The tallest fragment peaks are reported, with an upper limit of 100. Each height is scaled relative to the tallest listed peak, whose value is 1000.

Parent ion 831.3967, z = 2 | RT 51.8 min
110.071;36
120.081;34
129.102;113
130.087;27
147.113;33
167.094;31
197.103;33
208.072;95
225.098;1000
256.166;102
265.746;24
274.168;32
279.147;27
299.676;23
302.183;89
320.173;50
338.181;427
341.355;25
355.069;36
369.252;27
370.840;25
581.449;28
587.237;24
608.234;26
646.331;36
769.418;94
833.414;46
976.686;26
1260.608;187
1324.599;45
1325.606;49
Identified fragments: 147.11 (y1 +K), 646.33 (y5), 1324.60 (y11), 225.10 (b2 +SH), 338.18 (b3 +L), 129.10 (y1-H2O), 130.09 (y1-NH3), 1260.61 (y11-CH4SO), 320.17 (b3-H2O), 197.10 (a2), 608.23 (PSFM[Oxidation]E internal), 110.07 (imm H), 120.08 (imm F), 1325.61 (y11 13C)
Best candidate: SHLPSFM[Oxidation]EAQEELK
ID confidence: 90%
PTMs: oxidation on M7
Elemental formula: C72H112N18O25S
Monoisotopic mass: 1660.7767 Da
Cleavages seen: 4 of 13
From protein: Redoxin domain-containing protein (PTTT1_LOCUS50201, A0A8J9X9T1)
Position in protein: 97-110
Species: Phaeodactylum tricornutum
Precursor neutral mass: 1660.779 Da
Order not shown by the fragments: S1-H2, P4-A9, Q10-L13

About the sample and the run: Organism: Phaeodactylum tricornutum. Experimental condition: strain: Pt1 CCMP2561; material: cells; time: 7 days. The sample was digested using trypsin. Measured on Q Exactive HF (HCD).